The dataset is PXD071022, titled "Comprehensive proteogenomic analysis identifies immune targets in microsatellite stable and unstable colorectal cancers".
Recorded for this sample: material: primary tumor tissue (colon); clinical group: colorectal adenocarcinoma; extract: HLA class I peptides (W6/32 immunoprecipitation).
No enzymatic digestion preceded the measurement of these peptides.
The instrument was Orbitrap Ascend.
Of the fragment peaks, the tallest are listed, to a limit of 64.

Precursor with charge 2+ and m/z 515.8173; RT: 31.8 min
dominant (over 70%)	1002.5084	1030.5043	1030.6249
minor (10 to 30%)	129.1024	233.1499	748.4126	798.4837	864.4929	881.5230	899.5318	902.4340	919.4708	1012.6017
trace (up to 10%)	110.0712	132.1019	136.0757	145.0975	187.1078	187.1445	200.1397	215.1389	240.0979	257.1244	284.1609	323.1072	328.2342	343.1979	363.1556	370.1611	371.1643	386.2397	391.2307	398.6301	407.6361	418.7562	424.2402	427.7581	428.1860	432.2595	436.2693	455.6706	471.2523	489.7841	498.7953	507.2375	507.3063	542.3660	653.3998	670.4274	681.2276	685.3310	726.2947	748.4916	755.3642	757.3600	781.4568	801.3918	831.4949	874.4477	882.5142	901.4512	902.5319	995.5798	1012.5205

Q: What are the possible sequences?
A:
#1 KAKTIQQTL, 99%

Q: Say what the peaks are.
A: p at 1030.6249 | b7 at 798.4837 | b8 at 899.5318 | b8-18 at 881.5230 | y2 at 233.1499 | p-17^2 at 507.3063 | b6 at 670.4274 | y8 at 902.5319 | y3-18 at 343.1979 | b5 at 542.3660 | y4-18 at 471.2523 | y1 at 132.1019 | b2 at 200.1397 | y7 at 831.4949 | y2-18 at 215.1389 | b7-17^2 at 391.2307 | b7-17 at 781.4568 | b6-17 at 653.3998 | b3 at 328.2342

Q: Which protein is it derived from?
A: Exosome complex component RRP40 (EXOSC3, Q9NQT5), residues 240 to 248.

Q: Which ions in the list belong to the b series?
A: b2, b3, b5, b6, b7 and b8.

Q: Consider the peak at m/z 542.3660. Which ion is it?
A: mz=542.3660; ion=b5; description=the first 5 residues (KAKTI), charge 1+